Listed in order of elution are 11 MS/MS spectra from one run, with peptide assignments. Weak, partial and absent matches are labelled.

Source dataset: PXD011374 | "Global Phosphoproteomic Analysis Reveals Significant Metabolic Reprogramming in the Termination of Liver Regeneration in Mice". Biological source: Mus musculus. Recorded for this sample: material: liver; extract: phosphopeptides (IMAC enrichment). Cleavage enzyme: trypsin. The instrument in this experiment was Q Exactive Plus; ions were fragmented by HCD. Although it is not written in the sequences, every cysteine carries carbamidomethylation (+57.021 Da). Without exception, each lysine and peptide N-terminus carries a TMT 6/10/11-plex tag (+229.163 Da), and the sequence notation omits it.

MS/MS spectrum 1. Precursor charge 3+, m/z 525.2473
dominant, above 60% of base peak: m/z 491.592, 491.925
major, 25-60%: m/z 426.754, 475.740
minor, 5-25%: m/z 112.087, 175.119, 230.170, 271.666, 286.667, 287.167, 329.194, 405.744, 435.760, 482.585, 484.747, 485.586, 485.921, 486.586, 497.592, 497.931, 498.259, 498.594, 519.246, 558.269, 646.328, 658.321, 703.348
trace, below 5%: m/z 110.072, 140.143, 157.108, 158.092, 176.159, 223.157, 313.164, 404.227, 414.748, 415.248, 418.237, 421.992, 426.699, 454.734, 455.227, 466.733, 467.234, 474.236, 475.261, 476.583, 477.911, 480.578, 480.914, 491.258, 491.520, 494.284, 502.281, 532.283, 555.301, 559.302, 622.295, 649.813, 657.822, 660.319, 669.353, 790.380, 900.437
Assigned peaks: 112.087 = immonium R-NH3; 157.108 = y1-H2O; 158.092 = y1-NH3; 175.119 = y1; 230.170 = cleaved tag; 271.666 = b3-H3PO4^2; 404.227 = y4; 475.261 = y5; 519.246 = precursor-H2O^3; 532.283 = y6; 622.295 = b3-H2O; 646.328 = y8; 703.348 = y9; 790.380 = y10
Top hit: RSS[Phospho]SGSGGGGATGAR [weak, 55%] or RS[Phospho]SSGSGGGGATGAR [very weak, 30%] or another sequence or form [very weak, 15%]
The site of the modification is ambiguous.

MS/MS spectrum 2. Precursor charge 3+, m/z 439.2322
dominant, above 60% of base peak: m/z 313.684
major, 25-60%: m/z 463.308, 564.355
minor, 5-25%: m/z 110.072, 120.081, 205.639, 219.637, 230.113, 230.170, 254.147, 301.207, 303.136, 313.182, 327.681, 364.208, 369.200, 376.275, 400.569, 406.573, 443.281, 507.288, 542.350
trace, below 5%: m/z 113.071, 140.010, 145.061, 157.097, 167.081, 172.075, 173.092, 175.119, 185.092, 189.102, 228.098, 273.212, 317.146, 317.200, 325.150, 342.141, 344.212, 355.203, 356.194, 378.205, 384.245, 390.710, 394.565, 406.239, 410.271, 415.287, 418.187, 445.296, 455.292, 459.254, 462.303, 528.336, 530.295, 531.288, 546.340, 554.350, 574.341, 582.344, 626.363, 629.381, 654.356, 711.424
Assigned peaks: 110.072 = immonium H; 120.081 = immonium F; 219.637 = b2^2; 230.170 = cleaved tag; 254.147 = b3-H3PO4^2; 273.212 = a1; 301.207 = b1; 303.136 = b3^2; 327.681 = b4-H3PO4^2; 376.275 = y1; 378.205 = b5-H3PO4^2; 406.573 = precursor-H3PO4^3; 410.271 = a2; 418.187 = b5-H2O^2; 445.296 = y2-H2O; 459.254 = y6-H3PO4^2; 463.308 = y2; 507.288 = b3-H3PO4; 546.340 = y3-H2O; 564.355 = y3; 654.356 = b4-H3PO4; 711.424 = y4
Top hit: AHS[Phospho]FTSK [very strong, 99%]

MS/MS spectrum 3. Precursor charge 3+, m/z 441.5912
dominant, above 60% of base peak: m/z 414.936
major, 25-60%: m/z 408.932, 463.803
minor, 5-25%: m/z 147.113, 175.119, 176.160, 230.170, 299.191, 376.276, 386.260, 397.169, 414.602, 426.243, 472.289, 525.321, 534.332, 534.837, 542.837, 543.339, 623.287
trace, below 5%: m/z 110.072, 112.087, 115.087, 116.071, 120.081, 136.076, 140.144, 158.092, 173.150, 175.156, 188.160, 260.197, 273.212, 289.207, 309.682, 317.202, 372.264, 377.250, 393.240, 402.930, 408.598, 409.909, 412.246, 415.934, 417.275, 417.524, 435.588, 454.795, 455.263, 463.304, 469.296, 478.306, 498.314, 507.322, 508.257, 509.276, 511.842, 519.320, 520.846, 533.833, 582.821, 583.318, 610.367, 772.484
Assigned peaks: 112.087 = immonium R-NH3; 158.092 = y1-NH3; 175.119 = y1; 230.170 = cleaved tag; 397.169 = b1; 408.932 = precursor-H3PO4^3; 426.243 = b3^2; 435.588 = precursor-H2O^3; 454.795 = y6-H2O^2; 455.263 = y4-NH3; 463.803 = y6^2; 469.296 = b5-H3PO4^2; 472.289 = y4; 509.276 = b5-H2O^2
Top hit: S[Phospho]PKPSLR [strong, 95%]

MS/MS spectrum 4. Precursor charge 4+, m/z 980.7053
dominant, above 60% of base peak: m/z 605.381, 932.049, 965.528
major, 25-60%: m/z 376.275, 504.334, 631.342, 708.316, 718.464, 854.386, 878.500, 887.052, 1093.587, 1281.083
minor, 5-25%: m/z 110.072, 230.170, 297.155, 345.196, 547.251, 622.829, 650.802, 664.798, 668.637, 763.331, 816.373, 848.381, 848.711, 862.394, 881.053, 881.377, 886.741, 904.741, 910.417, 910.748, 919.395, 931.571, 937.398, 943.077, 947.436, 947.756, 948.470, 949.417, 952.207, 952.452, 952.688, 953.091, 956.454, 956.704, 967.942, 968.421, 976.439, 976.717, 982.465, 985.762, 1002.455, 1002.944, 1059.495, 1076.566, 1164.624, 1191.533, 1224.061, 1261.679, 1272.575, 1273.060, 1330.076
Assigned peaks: 110.072 = immonium H; 230.170 = cleaved tag; 297.155 = int(PAQ); 345.196 = b1; 376.275 = y1; 504.334 = y2; 547.251 = b3; 605.381 = y3; 622.829 = y9-NH3^2; 631.342 = y9^2; 664.798 = b10^2; 708.316 = b11^2; 718.464 = y4; 763.331 = b5; 816.373 = b13-H2O^2; 862.394 = b6; 878.500 = y5; 887.052 = b21^3; 919.395 = b22^3; 943.077 = b23^3; 965.528 = y6; 967.942 = b15^2; 976.439 = precursor-NH3^4; 985.762 = b24^3; 1002.455 = b16-H3PO4^2; 1076.566 = y7-NH3; 1093.587 = y7; 1164.624 = y8; 1191.533 = b9; 1224.061 = b20-H3PO4^2; 1261.679 = y9; 1281.083 = b21-H3PO4^2; 1330.076 = b21^2
Top hit: DSDSEVSQNHSPHRES[Phospho]LSENNPAQSCLTQK [moderate, 70%] or DSDSEVSQNHS[Phospho]PHRESLSENNPAQSCLTQK [very weak, 15%] or DSDSEVSQNHSPHRESLS[Phospho]ENNPAQSCLTQK [very weak, 15%]
The site of the modification is ambiguous.

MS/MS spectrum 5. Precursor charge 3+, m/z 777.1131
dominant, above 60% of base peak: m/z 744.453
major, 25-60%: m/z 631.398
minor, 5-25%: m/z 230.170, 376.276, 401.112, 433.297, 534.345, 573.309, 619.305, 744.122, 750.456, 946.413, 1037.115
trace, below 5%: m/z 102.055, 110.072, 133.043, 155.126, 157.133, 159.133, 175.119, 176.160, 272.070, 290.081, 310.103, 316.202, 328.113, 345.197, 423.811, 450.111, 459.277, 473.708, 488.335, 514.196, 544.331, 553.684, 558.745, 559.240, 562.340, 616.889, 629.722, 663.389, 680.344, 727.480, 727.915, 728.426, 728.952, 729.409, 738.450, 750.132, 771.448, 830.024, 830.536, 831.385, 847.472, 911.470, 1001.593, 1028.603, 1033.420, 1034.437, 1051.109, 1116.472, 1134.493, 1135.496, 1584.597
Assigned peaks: 102.055 = immonium E; 230.170 = cleaved tag; 345.197 = b1; 376.276 = y1; 423.811 = y3^2; 488.335 = y4^2; 573.309 = b3; 616.889 = y6^2; 744.453 = precursor-H3PO4^3; 771.448 = precursor-NH3^3; 830.024 = y8-H3PO4^2
Top hit: DLDKS[Phospho]QEEIKK [very strong, 99%]
Likely interfering peptide: TQCPDDSTCCELPTGK, 3+, precursor 776.36. Ions: 433.297 = y2; 459.277 = b2; 534.345 = y3; 619.305 = b3; 631.398 = y4; 831.385 = b5; 946.413 = b6; 1134.493 = b8

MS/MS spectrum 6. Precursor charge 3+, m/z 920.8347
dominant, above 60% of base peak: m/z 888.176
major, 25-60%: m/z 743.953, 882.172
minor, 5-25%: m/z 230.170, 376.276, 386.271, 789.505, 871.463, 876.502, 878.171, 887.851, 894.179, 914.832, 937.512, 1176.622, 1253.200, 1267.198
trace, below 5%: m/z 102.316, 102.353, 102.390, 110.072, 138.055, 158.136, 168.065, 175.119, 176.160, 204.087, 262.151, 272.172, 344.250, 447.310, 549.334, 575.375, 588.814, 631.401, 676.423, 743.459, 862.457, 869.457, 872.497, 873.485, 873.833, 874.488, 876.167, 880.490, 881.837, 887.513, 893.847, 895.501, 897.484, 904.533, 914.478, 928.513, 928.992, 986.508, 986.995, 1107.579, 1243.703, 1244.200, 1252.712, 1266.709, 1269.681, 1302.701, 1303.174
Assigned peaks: 230.170 = cleaved tag; 376.276 = y1; 386.271 = b1; 447.310 = y2; 549.334 = b2; 575.375 = y3; 588.814 = b9-H3PO4^2; 631.401 = y7^2; 676.423 = y4; 743.953 = y9^2; 789.505 = y5; 862.457 = y11-NH3^2; 887.513 = y6-NH3; 888.176 = precursor-H3PO4^3; 904.533 = y6; 914.478 = y12^2; 914.832 = precursor-H2O^3; 928.992 = b12^2; 937.512 = b13-H3PO4^2; 986.508 = b13^2; 1107.579 = b8; 1176.622 = b9-H3PO4
Top hit: RYPSSISSS[Phospho]PQKDLTQAK [moderate, 75%] or RYPS[Phospho]SISSSPQKDLTQAK [very weak, 5%] or RYPSSIS[Phospho]SSPQKDLTQAK [very weak, 5%] or RYPSS[Phospho]ISSSPQKDLTQAK [very weak, 5%]
The site of the modification is ambiguous.

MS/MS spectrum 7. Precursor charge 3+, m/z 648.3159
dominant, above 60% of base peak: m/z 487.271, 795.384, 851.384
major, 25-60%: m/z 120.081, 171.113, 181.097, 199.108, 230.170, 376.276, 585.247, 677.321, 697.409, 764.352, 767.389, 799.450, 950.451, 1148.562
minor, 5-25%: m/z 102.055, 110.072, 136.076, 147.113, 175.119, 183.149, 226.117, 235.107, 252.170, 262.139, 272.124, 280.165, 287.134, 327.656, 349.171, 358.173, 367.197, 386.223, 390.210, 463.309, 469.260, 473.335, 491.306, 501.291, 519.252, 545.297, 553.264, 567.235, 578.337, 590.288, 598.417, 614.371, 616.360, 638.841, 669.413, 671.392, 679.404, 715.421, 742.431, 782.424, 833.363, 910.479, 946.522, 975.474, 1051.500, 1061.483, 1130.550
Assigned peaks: 102.055 = immonium E; 171.113 = int(TP-CO); 175.119 = y1; 181.097 = int(TP-H2O); 199.108 = int(TP); 230.170 = cleaved tag; 287.134 = y5-NH3^2; 386.223 = b2-H3PO4; 390.210 = y3; 487.271 = b3-H3PO4; 519.252 = y4; 567.235 = b3-H2O; 585.247 = b3; 590.288 = y5; 677.321 = y6; 697.409 = b5-H3PO4; 764.352 = y7; 767.389 = a5; 795.384 = b5; 851.384 = y8; 950.451 = y9; 975.474 = b7-H2O; 1051.500 = y10; 1130.550 = y11-H2O; 1148.562 = y11
Top hit: S[Phospho]STPLPTVSSSAENTR [weak, 55%] or SS[Phospho]TPLPTVSSSAENTR [very weak, 35%] or SST[Phospho]PLPTVSSSAENTR [very weak, 5%]
The site of the modification is ambiguous.

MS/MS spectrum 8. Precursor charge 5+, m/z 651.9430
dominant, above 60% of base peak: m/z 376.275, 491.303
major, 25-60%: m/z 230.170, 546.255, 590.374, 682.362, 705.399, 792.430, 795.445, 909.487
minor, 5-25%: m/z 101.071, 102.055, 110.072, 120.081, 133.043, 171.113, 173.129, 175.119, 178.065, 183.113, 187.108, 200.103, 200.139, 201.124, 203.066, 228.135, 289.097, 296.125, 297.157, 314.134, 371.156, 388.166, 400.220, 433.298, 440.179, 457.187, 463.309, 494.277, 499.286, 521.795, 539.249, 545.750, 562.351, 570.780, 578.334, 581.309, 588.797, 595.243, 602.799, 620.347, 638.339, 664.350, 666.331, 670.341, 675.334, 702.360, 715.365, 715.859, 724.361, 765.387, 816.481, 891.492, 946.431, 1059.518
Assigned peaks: 101.071 = immonium Q; 133.043 = immonium C(cam); 173.129 = int(SL-CO); 183.113 = int(SL-H2O); 187.108 = int(SV); 200.103 = int(AQ); 200.139 = int(IN-CO); 201.124 = int(SL); 203.066 = int(SD); 228.135 = int(IN); 230.170 = cleaved tag; 289.097 = int(CQ); 296.125 = int(PTD-H2O); 314.134 = int(PTD); 371.156 = int(PTDG); 376.275 = y1; 388.166 = int(CQV); 400.220 = int(SLAQ); 491.303 = y2; 494.277 = b2; 581.309 = b3; 590.374 = y3; 664.350 = b4-H2O; 682.362 = b4; 705.399 = y4; 792.430 = y5; 795.445 = b5; 891.492 = y6; 909.487 = b6
Top hit: TYSTINPTDGSVICQVSLAQVSDVDK [strong, 90%]

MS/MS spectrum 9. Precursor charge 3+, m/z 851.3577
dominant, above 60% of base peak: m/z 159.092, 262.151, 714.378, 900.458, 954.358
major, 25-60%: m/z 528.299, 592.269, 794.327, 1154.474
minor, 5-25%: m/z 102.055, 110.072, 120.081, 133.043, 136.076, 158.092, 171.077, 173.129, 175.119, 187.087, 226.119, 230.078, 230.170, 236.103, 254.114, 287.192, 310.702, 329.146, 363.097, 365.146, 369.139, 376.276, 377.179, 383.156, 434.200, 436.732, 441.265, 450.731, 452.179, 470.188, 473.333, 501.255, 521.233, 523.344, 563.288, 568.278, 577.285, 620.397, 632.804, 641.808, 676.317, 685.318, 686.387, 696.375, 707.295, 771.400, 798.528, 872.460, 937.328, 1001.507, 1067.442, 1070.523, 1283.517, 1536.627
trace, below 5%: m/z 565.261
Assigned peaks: 102.055 = immonium E; 133.043 = immonium C(cam); 158.092 = y1-NH3; 159.092 = immonium W; 175.119 = y1; 230.170 = cleaved tag; 262.151 = y2; 287.192 = b1; 363.097 = int(CSD); 377.179 = y3; 434.200 = y4; 441.265 = b3; 521.233 = y5; 528.299 = b4; 592.269 = y6; 686.387 = a5; 707.295 = y7; 714.378 = b5; 794.327 = y8; 872.460 = a6; 900.458 = b6; 937.328 = y9-NH3; 954.358 = y9; 1001.507 = b7; 1067.442 = y10; 1070.523 = b8-H3PO4; 1154.474 = y11; 1283.517 = y12
Top hit: GPGSWWTS[Phospho]TESLCSDASGDSR [moderate, 70%] or GPGSWWTST[Phospho]ESLCSDASGDSR [very weak, 25%]
The site of the modification is ambiguous.

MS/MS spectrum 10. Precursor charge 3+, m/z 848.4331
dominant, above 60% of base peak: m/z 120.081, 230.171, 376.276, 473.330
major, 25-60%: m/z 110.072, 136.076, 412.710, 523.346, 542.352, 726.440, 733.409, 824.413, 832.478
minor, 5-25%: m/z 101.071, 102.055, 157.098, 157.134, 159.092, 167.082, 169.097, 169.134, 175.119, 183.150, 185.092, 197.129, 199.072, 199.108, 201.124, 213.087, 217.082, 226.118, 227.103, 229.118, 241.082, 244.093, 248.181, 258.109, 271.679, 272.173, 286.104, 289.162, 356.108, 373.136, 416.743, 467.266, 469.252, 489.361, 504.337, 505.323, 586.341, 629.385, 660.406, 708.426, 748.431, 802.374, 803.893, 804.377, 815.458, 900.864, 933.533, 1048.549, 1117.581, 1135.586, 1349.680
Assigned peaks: 101.071 = immonium Q; 102.055 = immonium E; 120.081 = immonium F; 157.098 = int(PS-CO); 167.082 = int(PS-H2O); 185.092 = int(PS); 199.072 = int(TD-H2O); 201.124 = int(VT); 217.082 = int(TD); 230.171 = cleaved tag; 244.093 = int(DQ); 258.109 = int(QE); 271.679 = y3-H3PO4^2; 373.136 = int(DQE); 376.276 = y1; 412.710 = y5^2; 469.252 = y6^2; 473.330 = y2; 542.352 = y3-H3PO4; 586.341 = b3; 629.385 = y4-H3PO4; 726.440 = y5-H3PO4; 733.409 = b4; 815.458 = b5-NH3; 824.413 = y5; 832.478 = b5; 933.533 = b6; 1048.549 = b7; 1117.581 = b8-H2O; 1135.586 = b8; 1349.680 = b10
Top hit: ELNFVTDSVDQELPSS[Phospho]PK [strong, 90%]

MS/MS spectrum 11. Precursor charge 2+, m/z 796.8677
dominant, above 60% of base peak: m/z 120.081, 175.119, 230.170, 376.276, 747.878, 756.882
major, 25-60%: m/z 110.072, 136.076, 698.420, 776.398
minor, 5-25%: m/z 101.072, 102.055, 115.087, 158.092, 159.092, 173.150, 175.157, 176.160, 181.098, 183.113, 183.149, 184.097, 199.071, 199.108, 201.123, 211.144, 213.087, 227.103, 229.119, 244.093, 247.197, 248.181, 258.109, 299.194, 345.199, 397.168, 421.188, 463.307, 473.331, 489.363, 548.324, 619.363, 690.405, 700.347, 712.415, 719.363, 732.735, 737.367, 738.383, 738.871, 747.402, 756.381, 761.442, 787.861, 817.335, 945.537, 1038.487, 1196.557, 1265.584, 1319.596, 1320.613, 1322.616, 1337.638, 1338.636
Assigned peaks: 102.055 = immonium E; 120.081 = immonium F; 158.092 = y1-NH3; 175.119 = y1; 230.170 = cleaved tag; 397.168 = b1; 421.188 = y3; 719.363 = b5-H3PO4; 747.878 = precursor-H3PO4^2; 776.398 = y6; 787.861 = precursor-H2O^2; 817.335 = b5; 1038.487 = y8; 1196.557 = y10
Top hit: S[Phospho]GTFDLLEMDR [very strong, 99%]